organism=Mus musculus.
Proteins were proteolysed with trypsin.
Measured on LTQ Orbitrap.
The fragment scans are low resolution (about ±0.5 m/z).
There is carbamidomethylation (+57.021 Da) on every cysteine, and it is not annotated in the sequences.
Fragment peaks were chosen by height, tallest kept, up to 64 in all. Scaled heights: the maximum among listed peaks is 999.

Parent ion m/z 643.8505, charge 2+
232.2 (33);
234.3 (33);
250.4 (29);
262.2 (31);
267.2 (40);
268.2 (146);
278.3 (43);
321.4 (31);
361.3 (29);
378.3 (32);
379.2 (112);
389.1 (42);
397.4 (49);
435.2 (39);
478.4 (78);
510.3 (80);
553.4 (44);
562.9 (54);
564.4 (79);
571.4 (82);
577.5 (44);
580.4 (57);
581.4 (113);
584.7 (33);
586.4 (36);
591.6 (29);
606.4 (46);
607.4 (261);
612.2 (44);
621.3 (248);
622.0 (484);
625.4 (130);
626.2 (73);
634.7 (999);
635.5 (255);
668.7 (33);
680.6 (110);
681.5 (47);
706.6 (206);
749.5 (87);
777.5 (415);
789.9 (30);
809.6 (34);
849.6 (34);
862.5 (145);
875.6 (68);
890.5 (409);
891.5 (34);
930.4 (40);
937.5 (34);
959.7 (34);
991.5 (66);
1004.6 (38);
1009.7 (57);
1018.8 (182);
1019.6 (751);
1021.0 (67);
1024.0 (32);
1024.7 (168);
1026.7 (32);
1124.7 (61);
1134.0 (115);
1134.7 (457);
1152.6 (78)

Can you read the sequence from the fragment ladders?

Charge 2+ and m/z 643.8505 put the neutral mass of the precursor at 1285.686 Da.

y ladder, starting at 19.018 for water plus a proton, read from the C-terminus:
y(n) 268.2: +249.2 = a gap, not read here
y(n) 397.4: +129.2 = E
y(n) 510.3: +112.9 = L/I
y(n) 581.4: +71.1 = A
y(n) 680.6: +99.2 = V
y(n) 809.6: +129.0 = E
y(n) 1009.7: +200.1 = a gap, perhaps A + E, or L/I + S, or T + V
y(n) 1124.7: +115.0 = D
Subtracting the last y ion from MH+: 162.0 = a gap, not read here

b ladder, starting at 1.007 for a proton, read from the N-terminus:
b2 278.3: +277.3 = a gap, perhaps N + Y
b3 379.2: +100.9 = T
b4 478.4: +99.2 = V
b5 607.4: +129.0 = E
b6 706.6: +99.2 = V
b7 777.5: +70.9 = A
b8 890.5: +113.0 = L/I
b9 1019.6: +129.1 = E
b10 1134.7: +115.1 = D
Last b ion to MH+ minus water: 134.0 = a gap, not read here

What the steps support is {162.0}DTVEVALED{134.0}; they leave the rest open. Leu and Ile weigh the same, so both are written L.

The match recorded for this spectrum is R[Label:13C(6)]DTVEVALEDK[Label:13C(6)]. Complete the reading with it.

162.0 Da is R[Label:13C(6)], whose residues add up to 162.121.
134.0 Da is K[Label:13C(6)], whose residues add up to 134.115.
Total: 1285.692 Da calculated, 1285.686 Da from the precursor.

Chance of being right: 99%
Labelled peaks:
268.2,y(2)
397.4,y(3)
510.3,y(4)
581.4,y(5)
680.6,y(6)
809.6,y(7)
1009.7,y(9)
1124.7,y(10)
562.9,y(10)++
278.3,b(2)
379.2,b(3)
478.4,b(4)
607.4,b(5)
706.6,b(6)
777.5,b(7)
890.5,b(8)
1019.6,b(9)
1134.7,b(10)
564.4,y(5)-NH3
361.3,b(3)-H2O
749.5,a(7)
634.7,p-H2O++
681.5,y(6) 13C